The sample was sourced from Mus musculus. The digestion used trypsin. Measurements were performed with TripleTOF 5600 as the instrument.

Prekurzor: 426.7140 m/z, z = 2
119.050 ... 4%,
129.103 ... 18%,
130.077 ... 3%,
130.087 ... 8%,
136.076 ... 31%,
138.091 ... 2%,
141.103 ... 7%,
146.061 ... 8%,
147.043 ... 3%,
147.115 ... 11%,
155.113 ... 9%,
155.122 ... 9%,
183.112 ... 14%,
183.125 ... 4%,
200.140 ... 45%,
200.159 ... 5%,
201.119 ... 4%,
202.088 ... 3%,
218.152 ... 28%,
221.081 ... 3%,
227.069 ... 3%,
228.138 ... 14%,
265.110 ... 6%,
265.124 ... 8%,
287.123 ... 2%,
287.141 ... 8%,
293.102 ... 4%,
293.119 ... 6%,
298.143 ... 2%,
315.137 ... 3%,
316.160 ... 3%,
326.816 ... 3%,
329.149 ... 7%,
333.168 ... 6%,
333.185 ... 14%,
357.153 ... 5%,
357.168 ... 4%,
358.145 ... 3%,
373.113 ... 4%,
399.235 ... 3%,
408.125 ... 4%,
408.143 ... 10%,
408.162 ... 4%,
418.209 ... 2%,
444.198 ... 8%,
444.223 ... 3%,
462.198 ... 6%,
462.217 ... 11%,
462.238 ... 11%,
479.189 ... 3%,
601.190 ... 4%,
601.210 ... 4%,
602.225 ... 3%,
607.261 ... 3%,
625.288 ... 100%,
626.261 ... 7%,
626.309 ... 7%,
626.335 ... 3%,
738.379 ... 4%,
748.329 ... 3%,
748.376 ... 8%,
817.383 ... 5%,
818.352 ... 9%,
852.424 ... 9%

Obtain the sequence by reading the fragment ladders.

The 2+ precursor ion, m/z 426.7140, has neutral mass 851.413 Da.

The y ions, taken from the C-terminus, build up from water plus a proton (19.018):
y1 147.115: +128.097 = K
y2 218.152: +71.037 = A
y3 333.185: +115.033 = D
y4 462.217: +129.032 = E
y5 625.288: +163.071 = Y
y6 738.379: +113.091 = L/I
MH+ exceeds the last y ion by 114.04, corresponding to N

For the matched peptide, NIYEDAK, the calculated mass is 851.402 Da. The steps do not tell L from I, so the letters chosen there are not shown by the ladders.

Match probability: 99%
Matched peaks:
mz,ion
129.103,y1-H2O
130.087,y1-NH3
136.076,immonium Y
147.115,y1
200.140,a2
201.119,y2-NH3
218.152,y2
228.138,b2
265.124,internal YE-CO
293.119,internal YE
316.160,y3-NH3
333.185,y3
408.143,internal YED
418.209,parent-NH3^2+
444.223,y4-H2O
462.217,y4
479.189,internal YEDA
607.261,y5-H2O
625.288,y5
738.379,y6
852.424,parent